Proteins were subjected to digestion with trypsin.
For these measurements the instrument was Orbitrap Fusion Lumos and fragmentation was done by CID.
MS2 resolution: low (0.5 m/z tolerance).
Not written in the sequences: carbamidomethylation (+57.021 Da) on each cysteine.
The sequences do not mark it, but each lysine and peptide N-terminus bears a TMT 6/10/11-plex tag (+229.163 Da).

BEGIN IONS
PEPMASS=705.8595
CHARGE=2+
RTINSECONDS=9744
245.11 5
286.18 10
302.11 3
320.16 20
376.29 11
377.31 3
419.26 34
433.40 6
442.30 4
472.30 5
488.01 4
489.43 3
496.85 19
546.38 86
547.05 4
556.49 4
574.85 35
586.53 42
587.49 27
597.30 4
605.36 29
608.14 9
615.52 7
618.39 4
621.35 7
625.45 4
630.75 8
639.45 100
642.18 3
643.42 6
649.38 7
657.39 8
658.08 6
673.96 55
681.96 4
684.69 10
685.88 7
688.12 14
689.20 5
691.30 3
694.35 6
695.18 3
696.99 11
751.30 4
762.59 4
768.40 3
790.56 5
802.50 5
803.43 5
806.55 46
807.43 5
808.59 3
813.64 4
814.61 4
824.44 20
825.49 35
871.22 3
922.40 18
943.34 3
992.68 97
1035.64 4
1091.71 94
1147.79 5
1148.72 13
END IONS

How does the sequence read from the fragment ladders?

From precursor m/z 705.8595 and charge 2+, the neutral mass comes to 1409.704 Da.

y series, C-terminal end first, starting from the mass of water plus a proton (19.018):
y? 320.16: +301.14 = a gap that may be D + W (this step gives no order)
y? 419.26: +99.10 = V
y? 605.36: +186.10 = W
y? 768.40: +163.04 = Y
Between the last y ion and the whole peptide (MH+): 642.31 = a stretch of undetermined residues

Beginning at a proton (1.007), read the b ions from the N-terminus:
b2 442.30: +441.29 = a gap that may be D + P, or L/I + V, after taking off the terminal +229.16 (this step gives no order)
b3 556.49: +114.19 = N
b4 643.42: +86.93 = S
b5 806.55: +163.13 = Y
b6 992.68: +186.13 = W
b7 1091.71: +99.03 = V
b8 1148.72: +57.01 = G
Subtract the last b ion from the whole peptide (MH+, less water): 243.98 = a gap that may be D + E, or F + P, or L/I + M, or M(+15.99) + P (this step gives no order)

Reading, N- to C-terminus: (441.29 Da)NSYWVG(243.98 Da) (unresolved stretches are given as masses).

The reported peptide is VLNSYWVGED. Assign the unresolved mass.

441.29: [TMT6plex]-VL, 441.315 by calculation
243.98: ED, 244.070 by calculation
Calculated mass 1409.703 Da; observed 1409.704 Da.

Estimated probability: 0.99
Peak annotations: 245.11 y2-H2O | 302.11 y3-H2O | 320.16 y3 | 419.26 y4 | 442.30 b2 | 556.49 b3 | 605.36 y5 | 615.52 a4 | 625.45 b4-H2O | 643.42 b4 | 696.99 prec-H2O++ | 768.40 y6 | 806.55 b5 | 807.43 b5 isotope | 992.68 b6 | 1091.71 b7 | 1148.72 b8